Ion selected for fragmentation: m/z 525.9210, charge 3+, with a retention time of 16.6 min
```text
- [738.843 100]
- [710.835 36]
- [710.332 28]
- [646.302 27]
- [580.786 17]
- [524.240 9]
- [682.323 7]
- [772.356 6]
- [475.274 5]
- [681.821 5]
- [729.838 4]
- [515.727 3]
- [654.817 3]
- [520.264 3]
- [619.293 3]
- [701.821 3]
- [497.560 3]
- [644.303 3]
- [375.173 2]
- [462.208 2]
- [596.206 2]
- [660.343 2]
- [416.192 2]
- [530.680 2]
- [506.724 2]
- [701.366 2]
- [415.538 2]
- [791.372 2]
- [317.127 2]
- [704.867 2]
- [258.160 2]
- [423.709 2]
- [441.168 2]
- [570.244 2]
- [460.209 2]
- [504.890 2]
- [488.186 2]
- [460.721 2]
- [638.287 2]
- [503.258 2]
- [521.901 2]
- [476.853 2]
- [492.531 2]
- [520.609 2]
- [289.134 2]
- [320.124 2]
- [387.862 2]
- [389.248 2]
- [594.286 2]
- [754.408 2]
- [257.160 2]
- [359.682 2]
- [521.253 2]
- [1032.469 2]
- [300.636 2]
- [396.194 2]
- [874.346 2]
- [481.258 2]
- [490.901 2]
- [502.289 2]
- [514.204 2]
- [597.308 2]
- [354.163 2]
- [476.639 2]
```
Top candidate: VGGAMIQEEADSGRR, 0.99
Modifications: none | Molecular formula: C62H106N22O24S | Calculated monoisotopic mass: 1574.7471 Da | Precursor mass error: -3.8 ppm | Intensity explained: 73% | Bonds covered: 8 of 14 | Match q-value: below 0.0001 | Neutral mass: 1574.741 Da | Residues the ladder does not order: E8-D11, S12-R15
Fragment matches: int(GGAM) at 317.127, b5 at 416.192, y8^2 at 460.209, y4 at 475.274, y9-NH3^2 at 515.727, y9^2 at 524.240, y10^2 at 580.786, y6-NH3 at 644.303, y11^2 at 646.302, y12^2 at 681.821, y12^2+i at 682.323, y13-NH3^2 at 701.821, y13^2 at 710.332, y13^2+i at 710.835, y14-H2O^2 at 729.838, y14^2 at 738.843, y7-H2O at 772.356

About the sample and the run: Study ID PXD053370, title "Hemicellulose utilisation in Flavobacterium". Source species: Flavobacterium sp. F52. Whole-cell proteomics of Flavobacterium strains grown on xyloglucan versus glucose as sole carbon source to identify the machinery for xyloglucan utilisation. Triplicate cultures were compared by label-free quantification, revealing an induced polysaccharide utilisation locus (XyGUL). Recorded for this sample: strain: DSM2064 (UW101); material: whole cells; medium: minimal A medium with xyloglucan. For digestion, trypsin was used. Instrument of acquisition: Orbitrap Fusion.